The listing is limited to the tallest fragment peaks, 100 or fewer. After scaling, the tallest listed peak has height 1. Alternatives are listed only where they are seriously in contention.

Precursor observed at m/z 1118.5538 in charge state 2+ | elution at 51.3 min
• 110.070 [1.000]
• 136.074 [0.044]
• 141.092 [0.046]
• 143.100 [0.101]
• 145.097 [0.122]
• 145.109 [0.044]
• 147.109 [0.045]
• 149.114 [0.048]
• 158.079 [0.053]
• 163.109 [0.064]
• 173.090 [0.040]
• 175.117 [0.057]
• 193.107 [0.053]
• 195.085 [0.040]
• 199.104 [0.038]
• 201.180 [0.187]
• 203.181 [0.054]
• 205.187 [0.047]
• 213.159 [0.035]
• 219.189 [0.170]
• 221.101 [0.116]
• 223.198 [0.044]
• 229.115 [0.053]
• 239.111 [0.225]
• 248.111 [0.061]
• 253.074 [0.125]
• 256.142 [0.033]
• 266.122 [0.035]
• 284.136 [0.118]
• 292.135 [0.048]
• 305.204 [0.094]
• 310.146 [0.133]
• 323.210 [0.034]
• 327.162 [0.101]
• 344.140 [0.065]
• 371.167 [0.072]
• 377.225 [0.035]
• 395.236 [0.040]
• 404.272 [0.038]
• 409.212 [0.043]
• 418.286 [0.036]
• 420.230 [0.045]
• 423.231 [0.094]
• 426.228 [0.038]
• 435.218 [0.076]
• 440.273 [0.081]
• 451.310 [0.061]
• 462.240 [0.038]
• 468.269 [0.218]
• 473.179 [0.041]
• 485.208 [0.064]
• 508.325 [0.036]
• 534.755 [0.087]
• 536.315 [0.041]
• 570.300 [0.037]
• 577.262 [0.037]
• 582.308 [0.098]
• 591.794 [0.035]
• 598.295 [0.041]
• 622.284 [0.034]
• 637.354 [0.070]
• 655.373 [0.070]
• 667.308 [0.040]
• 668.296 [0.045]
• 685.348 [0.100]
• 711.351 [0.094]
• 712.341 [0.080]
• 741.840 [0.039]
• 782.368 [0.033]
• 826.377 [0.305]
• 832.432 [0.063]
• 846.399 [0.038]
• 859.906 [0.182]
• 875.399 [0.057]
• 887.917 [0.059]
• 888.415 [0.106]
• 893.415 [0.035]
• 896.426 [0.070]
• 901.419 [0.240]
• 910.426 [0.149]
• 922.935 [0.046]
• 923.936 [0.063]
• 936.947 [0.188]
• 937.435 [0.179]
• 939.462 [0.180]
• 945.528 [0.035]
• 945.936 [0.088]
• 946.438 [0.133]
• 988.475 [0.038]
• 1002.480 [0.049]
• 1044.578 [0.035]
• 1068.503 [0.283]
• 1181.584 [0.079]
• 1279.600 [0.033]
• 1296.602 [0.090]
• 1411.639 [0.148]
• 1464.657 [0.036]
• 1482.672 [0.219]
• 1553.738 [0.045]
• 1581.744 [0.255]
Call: [iTRAQ8plex]-YNEDLELDDAVHTAILT, 90%
Precursor error: -12.7 ppm; Matched intensity: 59%; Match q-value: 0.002; Protein: Proteasome subunit alpha type (C7M84_008582, A0A423T969); Organism: Penaeus vannamei; Observed mass: 2235.093 Da; Peptide ends: one end was not made by the enzyme; Residues whose order the peaks leave open: L16-T17
Peak annotations: imm. H (110.070), imm. Y (136.074), TA internal (173.090), HT-18 internal (221.101), DL internal (229.115), HT internal (239.111), HTA-18 internal (292.135), HTA internal (310.146), LDD internal (344.140), AVHT internal (409.212), HTAI internal (423.231), a1 (440.273), b1 (468.269), ELDD internal (473.179), b2 (582.308), y6-18 (637.354), y6 (655.373), b3 (711.351), b4 (826.377), b12(2+) (859.906), b13-18(2+) (901.419), b13(2+) (910.426), b14-18(2+) (936.947), b14-17(2+) (937.435), b5 (939.462), b14(2+) (945.936), b14(2+) M+1 (946.438), b15(2+) (1002.480), b6 (1068.503), b7 (1181.584), b8-17 (1279.600), b8 (1296.602), b9 (1411.639), b10-18 (1464.657), b10 (1482.672), a11 (1553.738), b11 (1581.744)

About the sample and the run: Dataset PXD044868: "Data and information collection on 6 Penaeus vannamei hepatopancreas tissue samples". Species of origin: Penaeus vannamei. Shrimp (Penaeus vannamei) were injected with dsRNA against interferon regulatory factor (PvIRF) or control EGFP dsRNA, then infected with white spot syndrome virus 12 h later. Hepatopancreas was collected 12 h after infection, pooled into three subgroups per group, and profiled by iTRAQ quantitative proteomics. Sample conditions: material: hepatopancreas; treatment: white spot syndrome virus infection; time: 12 h post infection. The digesting enzyme was trypsin. The instrument used was Q Exactive HF.